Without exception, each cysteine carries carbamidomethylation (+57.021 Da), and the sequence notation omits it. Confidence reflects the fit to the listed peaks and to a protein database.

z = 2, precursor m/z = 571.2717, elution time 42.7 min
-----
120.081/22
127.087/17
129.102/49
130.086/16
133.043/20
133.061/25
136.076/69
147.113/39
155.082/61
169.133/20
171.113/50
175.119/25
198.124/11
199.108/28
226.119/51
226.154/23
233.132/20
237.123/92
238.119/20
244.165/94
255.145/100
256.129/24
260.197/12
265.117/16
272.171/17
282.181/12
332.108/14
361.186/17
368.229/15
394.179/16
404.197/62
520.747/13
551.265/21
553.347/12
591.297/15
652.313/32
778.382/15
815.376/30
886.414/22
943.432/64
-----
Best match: TPGAYTFCPK [99%]
Modified residues: only the fixed ones
Intensity explained: 73%
Cleavages seen: 9 of 9
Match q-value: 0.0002
Taxon: Treponema denticola
Identified fragments: 244.17 = y2 | 237.12 = internal YT-CO | 136.08 = imm Y | 943.43 = y8 | 404.20 = y3 | 155.08 = internal PG | 226.12 = internal PGA | 171.11 = a2 | 129.10 = y1-H2O | 147.11 = y1 | 652.31 = y5 | 815.38 = y6 | 199.11 = b2 | 256.13 = b3 | 226.15 = y2-H2O | 886.41 = y7 | 120.08 = imm F | 551.27 = y4 | 133.04 = imm C(cam) | 238.12 = b3-H2O | 127.09 = internal PG-CO | 130.09 = y1-NH3 | 265.12 = internal YT | 520.75 = y9²⁺

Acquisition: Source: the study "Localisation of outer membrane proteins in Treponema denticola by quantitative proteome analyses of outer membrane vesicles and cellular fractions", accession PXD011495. Sample origin: Treponema denticola ATCC 35405. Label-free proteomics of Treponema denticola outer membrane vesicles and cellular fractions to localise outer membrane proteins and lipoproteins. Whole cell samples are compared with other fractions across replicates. Experimental condition: strain: ATCC 35405. Digestion was done with trypsin. Analysis was carried out on Q Exactive.